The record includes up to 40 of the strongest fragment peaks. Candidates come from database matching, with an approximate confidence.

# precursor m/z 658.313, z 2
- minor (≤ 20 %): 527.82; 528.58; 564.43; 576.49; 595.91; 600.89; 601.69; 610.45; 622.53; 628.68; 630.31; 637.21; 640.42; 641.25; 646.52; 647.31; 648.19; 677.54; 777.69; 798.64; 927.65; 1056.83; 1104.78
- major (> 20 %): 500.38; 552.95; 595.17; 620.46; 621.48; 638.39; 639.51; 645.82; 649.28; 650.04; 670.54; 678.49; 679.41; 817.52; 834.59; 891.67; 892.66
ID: GGFYGGVGGGQFGR - 0.99
Mods: none
Theoretical neutral mass: 1314.6105 Da
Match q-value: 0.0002
Species: Selaginella moellendorffii
Precursor neutral mass: 1314.611 Da
Order taken from the database: F3-Y4, G6-V7, G10-R14
Peak identities: 564.43: y5, 601.69: y12²⁺, 610.45: a7, 620.46: b7-H2O, 621.48: y6, 622.53: y6 iso1, 638.39: b7, 649.28: p-H2O²⁺, 678.49: y7, 679.41: y7 iso1, 817.52: y9-NH3, 834.59: y9, 891.67: y10, 892.66: y10 iso1

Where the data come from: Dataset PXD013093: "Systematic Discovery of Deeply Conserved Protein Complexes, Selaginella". Species sampled: Selaginella moellendorffii. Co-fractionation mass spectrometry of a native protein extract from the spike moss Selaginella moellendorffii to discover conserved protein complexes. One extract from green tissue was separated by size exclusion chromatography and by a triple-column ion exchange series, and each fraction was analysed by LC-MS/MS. Proteolysis: trypsin. Measured on Orbitrap Fusion Lumos. MS2 resolution: low (0.5 m/z tolerance).